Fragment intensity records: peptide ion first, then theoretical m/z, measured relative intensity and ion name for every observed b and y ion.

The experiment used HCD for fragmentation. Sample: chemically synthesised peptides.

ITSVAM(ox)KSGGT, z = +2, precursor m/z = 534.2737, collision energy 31
120.066	14	y1+
177.087	5	y2+
215.139	64	b2+
302.171	6	b3+
334.158	15	y7++
383.692	11	y8++
401.239	2	b4+
427.208	10	y9++
446.234	2	b9++
449.235	25	y5+
472.277	2	b5+
477.732	16	y10++
596.271	27	y6+
619.312	2	b6+
667.308	100	y7+
766.376	25	y8+
834.439	3	b8+
853.408	90	y9+
891.460	5	b9+
948.482	2	b10+
954.456	27	y10+

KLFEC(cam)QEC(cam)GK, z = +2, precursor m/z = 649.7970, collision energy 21
147.113	9	y1+
204.134	21	y2+
242.186	30	b2+
364.165	34	y3+
389.255	11	b3+
468.218	3	b7++
493.208	8	y4+
518.297	22	b4+
529.208	9	y8++
585.750	18	y9++
621.266	12	y5+
678.328	4	b5+
781.297	41	y6+
806.387	8	b6+
910.339	30	y7+
935.429	27	b7+
1057.408	100	y8+
1152.481	9	b9+
1170.492	74	y9+

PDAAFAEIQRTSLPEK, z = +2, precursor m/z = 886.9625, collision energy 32
147.113	16	y1+
213.087	31	b2+
276.155	8	y2+
284.124	55	b3+
355.161	37	b4+
373.208	100	y3+
486.292	8	y4+
502.230	10	b5+
600.804	3	b11++
702.309	10	b7+
709.886	3	y12++
745.404	5	y13++
749.388	2	b14++
780.923	19	y14++
815.393	3	b8+
830.473	10	y7+
838.436	5	y15++
958.532	15	y8+
1071.616	19	y9+
1099.553	3	b10+
1200.658	24	y10+
1271.695	37	y11+
1287.633	11	b12+
1400.717	48	b13+
1418.764	24	y12+
1489.801	8	y13+
1560.838	5	y14+
1626.812	3	b15+
1675.865	3	y15+

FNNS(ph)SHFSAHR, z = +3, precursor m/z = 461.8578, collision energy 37
175.119	68	y1+
262.119	12	b2+
312.178	16	y2+
377.691	18	y6++
383.215	22	y3+
470.247	96	y4+
617.315	100	y5+
754.374	22	y6+
841.406	3	y7+

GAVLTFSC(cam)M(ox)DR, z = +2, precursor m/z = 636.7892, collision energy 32
129.066	6	b2+
175.119	17	y1+
228.134	99	b3+
290.146	4	y2+
341.218	9	b4+
416.160	7	y6++
437.181	4	y3+
442.266	7	b5+
466.684	3	y7++
523.226	2	y8++
597.212	14	y4+
684.244	57	y5+
831.312	72	y6+
932.360	100	y7+
1045.444	31	y8+

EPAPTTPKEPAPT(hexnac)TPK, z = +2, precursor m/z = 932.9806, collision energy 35
147.113	9	y1+
227.103	7	b2+
244.166	66	y2+
298.140	5	b3+
345.213	12	y3+
597.288	2	b6+
822.436	100	b8+
951.478	3	b9+
1119.568	7	b11+
1216.621	2	b12+
1268.673	3	y10+

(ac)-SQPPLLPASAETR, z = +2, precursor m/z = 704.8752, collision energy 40
175.119	20	y1+
258.108	4	b2+
276.167	26	y2+
355.161	4	b3+
366.188	7	y7++
405.209	2	y3+
422.730	2	y8++
452.214	2	b4+
476.246	3	y4+
527.798	1	y10++
563.278	6	y5+
576.325	10	y11++
634.315	5	y6+
640.354	1	y12++
731.368	100	y7+
844.452	19	y8+
957.536	11	y9+
1054.589	33	y10+
1151.642	17	y11+

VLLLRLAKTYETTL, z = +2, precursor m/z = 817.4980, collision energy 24
213.160	29	b2+
233.150	14	y2+
326.244	14	b3+
334.197	14	y3+
626.303	21	y5+
650.903	50	b11++
701.427	57	b12++
708.513	7	b6+
727.351	21	y6+
751.951	86	b13++
779.550	100	b7+
855.446	29	y7+
907.645	71	b8+
1008.693	36	b9+
1171.756	29	b10+
1300.799	14	b11+

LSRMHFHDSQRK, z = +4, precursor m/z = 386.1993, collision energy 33
147.113	10	y1+
179.116	3	b3++
259.656	35	y4++
303.214	11	y2+
306.491	2	y7+++
313.166	6	b5++
317.169	7	y5++
357.224	23	b3+
385.699	77	y6++
431.272	17	y3+
455.229	7	b7++
459.233	21	y7++
465.895	3	b11+++
476.902	79	y11+++
488.265	3	b4+
512.743	10	b8++
518.305	72	y4+
527.763	9	y8++
593.283	7	y9++
625.324	39	b5+
633.331	100	y5+
770.390	26	y6+
772.392	16	b6+
917.459	8	y7+

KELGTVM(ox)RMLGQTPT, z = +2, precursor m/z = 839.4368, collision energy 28
120.066	4	y1+
217.118	100	y2+
258.145	10	b2+
318.166	25	y3+
371.229	12	b3+
529.298	3	b5+
628.366	5	b6+
680.857	28	b12++
731.381	74	b13++
775.402	25	b7+
779.908	13	b14++
1050.507	8	y9+
1062.543	3	b9+
1149.575	5	y10+
1175.628	8	b10+
1307.645	7	y12+
1360.708	7	b12+
1420.729	10	y13+
1461.755	7	b13+

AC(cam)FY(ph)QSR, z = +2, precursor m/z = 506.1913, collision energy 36
175.119	15	y1+
232.075	22	b2+
262.151	15	y2+
390.210	18	y3+
390.657	6	y5++
470.673	6	y6++
633.239	59	y4+
780.308	100	y5+
940.338	3	y6+